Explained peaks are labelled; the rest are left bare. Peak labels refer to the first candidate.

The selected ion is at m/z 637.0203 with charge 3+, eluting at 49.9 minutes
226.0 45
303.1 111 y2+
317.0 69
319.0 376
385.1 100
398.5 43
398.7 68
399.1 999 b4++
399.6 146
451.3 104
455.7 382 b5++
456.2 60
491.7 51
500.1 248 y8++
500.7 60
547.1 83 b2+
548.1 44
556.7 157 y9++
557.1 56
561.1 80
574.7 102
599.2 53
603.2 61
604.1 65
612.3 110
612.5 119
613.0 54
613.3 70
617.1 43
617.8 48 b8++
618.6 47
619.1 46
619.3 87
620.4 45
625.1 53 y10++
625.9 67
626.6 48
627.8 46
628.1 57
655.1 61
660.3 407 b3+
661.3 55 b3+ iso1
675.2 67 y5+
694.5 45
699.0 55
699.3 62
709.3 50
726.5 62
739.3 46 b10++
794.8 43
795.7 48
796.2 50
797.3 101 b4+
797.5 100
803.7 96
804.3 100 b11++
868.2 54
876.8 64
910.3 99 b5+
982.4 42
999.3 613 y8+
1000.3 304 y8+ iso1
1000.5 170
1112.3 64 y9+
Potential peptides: {"[+304.2071]-EILHLPNLNEEQR": "99%"}
Modified residues: a TMTpro tag on the N-terminus; Formula: C77[13C]7H138N22[15N]2O26; Calculated monoisotopic mass: 1908.0390 Da; Precursor error: +0.1 ppm; Matched intensity: 54%; Peptide ends: one end was not made by the enzyme

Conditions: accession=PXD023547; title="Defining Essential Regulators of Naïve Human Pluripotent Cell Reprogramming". The sample analysed here came from Homo sapiens. The sample: material: pluripotent stem cell chromatin; extract: anti-PCGF3+5 chromatin immunoprecipitation (RIME). The digest was prepared with trypsin. How were the spectra acquired? On Orbitrap Fusion Lumos, using CID. Low-resolution MS/MS; allow 0.5 m/z on fragment masses.